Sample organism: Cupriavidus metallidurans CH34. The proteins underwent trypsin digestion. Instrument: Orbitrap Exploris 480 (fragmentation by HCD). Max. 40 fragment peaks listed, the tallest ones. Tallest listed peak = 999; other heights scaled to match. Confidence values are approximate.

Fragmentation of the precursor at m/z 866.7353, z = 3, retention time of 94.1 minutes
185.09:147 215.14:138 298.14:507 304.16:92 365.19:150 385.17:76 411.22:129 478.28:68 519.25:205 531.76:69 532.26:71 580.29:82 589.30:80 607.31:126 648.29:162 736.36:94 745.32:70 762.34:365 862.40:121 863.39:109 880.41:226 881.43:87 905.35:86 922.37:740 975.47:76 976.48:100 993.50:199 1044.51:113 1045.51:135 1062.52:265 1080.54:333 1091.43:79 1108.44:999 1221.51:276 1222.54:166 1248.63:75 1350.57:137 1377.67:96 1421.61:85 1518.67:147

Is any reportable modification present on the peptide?
Yes. Reportable: carbamidomethylation on C16.

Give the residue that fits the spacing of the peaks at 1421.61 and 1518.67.
The distance between the peaks is 97.06, which fits the residue mass of proline (P), 97.05.

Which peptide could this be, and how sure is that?
QVHLEESGLSPAEIWC(+57.02)NESQER
Estimated confidence: 0.99
Alternatives: none

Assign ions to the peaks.
y2 (304.16); y4 (519.25); y5 (648.29); y6 (762.34); y7 (922.37); y8 (1108.44); y9 (1221.51); y10 (1350.57); y11 (1421.61); y12 (1518.67); b3 (365.19); b4 (478.28); b5 (607.31); b6 (736.36); b8 (880.41); b9 (993.50); b10 (1080.54); b11(2+) (589.30); b12 (1248.63); b13 (1377.67); y6-17 (745.32); y7-17 (905.35); y8-17 (1091.43); b8-18 (862.40); b8-17 (863.39); b9-18 (975.47); b9-17 (976.48); b10-18 (1062.52); b10-18(2+) (531.76); b10-17(2+) (532.26); b11-18(2+) (580.29); internal-SP (185.09); internal-PAE (298.14); internal-SPAE (385.17); internal-PAEI (411.22)

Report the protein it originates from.
Phosphoribosylformylglycinamidine synthase (purL, Q1LM77), residues 551 to 572.

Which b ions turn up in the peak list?
b3, b4, b5, b6, b8, b9, b10, b11, b12 and b13.